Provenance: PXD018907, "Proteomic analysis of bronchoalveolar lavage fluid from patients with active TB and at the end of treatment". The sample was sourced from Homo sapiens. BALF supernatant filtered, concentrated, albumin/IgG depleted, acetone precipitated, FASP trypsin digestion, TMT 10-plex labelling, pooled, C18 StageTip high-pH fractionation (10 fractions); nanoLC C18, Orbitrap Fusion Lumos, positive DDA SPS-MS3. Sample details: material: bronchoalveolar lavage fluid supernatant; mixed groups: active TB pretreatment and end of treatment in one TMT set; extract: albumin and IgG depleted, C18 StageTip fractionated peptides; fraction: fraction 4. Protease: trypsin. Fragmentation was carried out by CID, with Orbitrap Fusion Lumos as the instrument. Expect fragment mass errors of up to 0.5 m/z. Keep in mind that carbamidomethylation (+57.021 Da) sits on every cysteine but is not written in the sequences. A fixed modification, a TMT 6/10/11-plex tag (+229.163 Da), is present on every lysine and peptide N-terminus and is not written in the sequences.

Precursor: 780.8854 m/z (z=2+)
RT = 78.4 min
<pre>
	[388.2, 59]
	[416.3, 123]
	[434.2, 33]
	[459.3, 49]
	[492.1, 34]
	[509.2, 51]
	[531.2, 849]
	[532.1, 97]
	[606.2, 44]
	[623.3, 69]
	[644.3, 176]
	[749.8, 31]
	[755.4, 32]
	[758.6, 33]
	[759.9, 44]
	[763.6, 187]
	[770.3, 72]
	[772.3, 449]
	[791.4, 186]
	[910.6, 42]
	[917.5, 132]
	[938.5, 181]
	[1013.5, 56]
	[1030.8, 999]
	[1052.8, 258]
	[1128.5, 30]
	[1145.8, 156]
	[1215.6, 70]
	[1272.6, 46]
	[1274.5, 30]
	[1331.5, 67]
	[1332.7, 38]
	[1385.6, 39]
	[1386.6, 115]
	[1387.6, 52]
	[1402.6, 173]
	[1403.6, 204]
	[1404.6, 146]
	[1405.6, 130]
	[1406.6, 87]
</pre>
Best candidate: GEDLFFNYGNR
Posterior probability: 99%
Close rivals: nothing close
Mods: only the fixed ones
Chemical formula: C68[13C]4H102N17[15N]O21
Error: -0.6 ppm
Species: Homo sapiens
Precursor neutral mass: 1559.756 Da
Fragment annotation:
<pre>
	[388.2, 59] a2
	[416.3, 123] b2
	[434.2, 33] none
	[459.3, 49] y7++
	[492.1, 34] y4-NH3
	[509.2, 51] y4
	[531.2, 849] b3
	[532.1, 97] b3 13C
	[606.2, 44] y5-NH3
	[623.3, 69] y5
	[644.3, 176] b4
	[749.8, 31] none
	[755.4, 32] none
	[758.6, 33] none
	[759.9, 44] none
	[763.6, 187] none
	[770.3, 72] y6
	[772.3, 449] precursor-H2O++
	[791.4, 186] b5
	[910.6, 42] a6
	[917.5, 132] y7
	[938.5, 181] b6
	[1013.5, 56] y8-NH3
	[1030.8, 999] y8
	[1052.8, 258] b7
	[1128.5, 30] y9-NH3
	[1145.8, 156] y9
	[1215.6, 70] b8
	[1272.6, 46] b9
	[1274.5, 30] y10
	[1331.5, 67] none
	[1332.7, 38] none
	[1385.6, 39] none
	[1386.6, 115] b10
	[1387.6, 52] b10 13C
	[1402.6, 173] none
	[1403.6, 204] none
	[1404.6, 146] none
	[1405.6, 130] none
	[1406.6, 87] none
</pre>